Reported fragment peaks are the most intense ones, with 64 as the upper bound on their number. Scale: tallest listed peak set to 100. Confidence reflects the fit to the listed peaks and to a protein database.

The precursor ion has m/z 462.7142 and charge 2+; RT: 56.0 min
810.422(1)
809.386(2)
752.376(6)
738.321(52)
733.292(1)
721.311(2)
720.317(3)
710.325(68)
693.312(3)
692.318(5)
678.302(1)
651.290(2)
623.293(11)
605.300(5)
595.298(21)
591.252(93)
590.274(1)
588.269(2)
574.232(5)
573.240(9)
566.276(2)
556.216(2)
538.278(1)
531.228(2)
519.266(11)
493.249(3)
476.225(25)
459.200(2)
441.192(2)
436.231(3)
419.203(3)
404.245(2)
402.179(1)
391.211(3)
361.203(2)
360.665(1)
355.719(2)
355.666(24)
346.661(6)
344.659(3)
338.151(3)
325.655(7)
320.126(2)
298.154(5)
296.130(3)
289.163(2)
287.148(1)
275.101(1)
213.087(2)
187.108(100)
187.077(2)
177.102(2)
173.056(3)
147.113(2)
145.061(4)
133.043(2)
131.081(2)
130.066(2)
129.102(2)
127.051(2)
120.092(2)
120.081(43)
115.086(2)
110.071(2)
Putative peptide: DGFRDFPA, probability 99%
Elemental formula: C42H57N11O13 | Mass error: +0.1 ppm | Cleavages seen: 6 of 7 | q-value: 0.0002 | Protein match: Lysosomal alpha-glucosidase (GAA, P10253) | Precursor neutral mass: 923.414 Da | Termini: one end was not made by the enzyme | Order taken from the database: P7-A8
Matched peaks:
120.081	imm. F
145.061	a2
173.056	b2
187.108	y2
296.130	b5^2+
320.126	b3
419.203	int FRD
459.200	b4-NH3
476.225	b4
566.276	int FRDF
573.240	b5-H2O
574.232	b5-NH3
591.252	b5
605.300	y5
710.325	a6
720.317	b6-H2O
738.321	b6
752.376	y6
809.386	y7

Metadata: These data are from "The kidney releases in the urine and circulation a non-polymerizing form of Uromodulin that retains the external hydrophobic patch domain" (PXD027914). The sample material stems from Homo sapiens. Conditions of this sample: material: urine; method: Orbitrap Exploris 480, FAIMS 3 compensation voltages, 180 min gradient. The digestion used trypsin. Fragmentation | HCD.